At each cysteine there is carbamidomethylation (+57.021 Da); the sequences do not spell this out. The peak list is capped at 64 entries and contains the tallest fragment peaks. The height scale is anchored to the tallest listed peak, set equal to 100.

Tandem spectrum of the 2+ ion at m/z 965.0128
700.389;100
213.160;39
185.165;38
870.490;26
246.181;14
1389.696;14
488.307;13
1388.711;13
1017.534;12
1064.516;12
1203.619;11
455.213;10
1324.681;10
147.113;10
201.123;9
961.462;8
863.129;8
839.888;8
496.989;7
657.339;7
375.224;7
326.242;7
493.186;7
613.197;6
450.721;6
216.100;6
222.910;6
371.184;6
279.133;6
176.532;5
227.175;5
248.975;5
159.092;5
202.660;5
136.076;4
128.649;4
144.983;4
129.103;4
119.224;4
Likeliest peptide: VILSQGQWM(ox)GLPDLEVK
P(correct): 0.99
Could also be: n/a
Mods: oxidation on M9; Intensity explained: 72%; Protein's organism: Homo sapiens; Neutral mass: 1928.011 Da; Residues whose order the peaks leave open: V1-I2, S4-Q5, G6-Q7, G10-L11, P12-D13
Identified fragments: y6 at 700.389; b2 at 213.160; a2 at 185.165; y8 at 870.490; y2 at 246.181; y4 at 488.307; y12 at 1388.711; y9 at 1017.534; y10 at 1203.619; internal-PDLE at 455.213; y1 at 147.113; internal-LS at 201.123; y11-H2O(2+) at 657.339; y3 at 375.224; b3 at 326.242; internal-SQ at 216.100; internal-IL at 227.175; imm W at 159.092; y1-H2O at 129.103

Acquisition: Sample: Homo sapiens. Fragmentation method: HCD.